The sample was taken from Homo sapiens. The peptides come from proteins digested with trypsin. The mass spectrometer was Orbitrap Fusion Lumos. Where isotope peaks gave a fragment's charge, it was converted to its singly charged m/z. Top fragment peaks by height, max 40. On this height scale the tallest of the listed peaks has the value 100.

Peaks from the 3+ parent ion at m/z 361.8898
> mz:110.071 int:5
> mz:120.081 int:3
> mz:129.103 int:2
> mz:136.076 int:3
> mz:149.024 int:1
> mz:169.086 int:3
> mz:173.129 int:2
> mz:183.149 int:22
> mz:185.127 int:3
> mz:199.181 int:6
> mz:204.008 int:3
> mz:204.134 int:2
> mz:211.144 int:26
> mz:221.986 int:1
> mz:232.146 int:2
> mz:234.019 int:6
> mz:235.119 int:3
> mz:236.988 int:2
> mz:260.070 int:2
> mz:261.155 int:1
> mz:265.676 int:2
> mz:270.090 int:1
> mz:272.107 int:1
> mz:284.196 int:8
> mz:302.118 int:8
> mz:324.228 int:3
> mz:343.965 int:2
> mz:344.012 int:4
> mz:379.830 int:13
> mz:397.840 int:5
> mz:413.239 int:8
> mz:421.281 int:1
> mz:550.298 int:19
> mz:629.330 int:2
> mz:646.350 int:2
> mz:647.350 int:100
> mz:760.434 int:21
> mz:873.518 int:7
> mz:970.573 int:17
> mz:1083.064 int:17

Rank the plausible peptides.
LPLLPHEVR[Label:13C(6)15N(4)] - confident

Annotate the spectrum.
- imm. H, 110.07
- a2, 183.15
- y1, 185.13
- b2, 211.14
- PH internal, 235.12
- y2, 284.20
- b3, 324.23
- y3, 413.24
- PLLP internal, 421.28
- y4, 550.30
- y5, 647.35
- y6, 760.43
- y7, 873.52
- y8, 970.57

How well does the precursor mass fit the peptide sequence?
Error 0.0 ppm vs. calculated m/z 361.8898.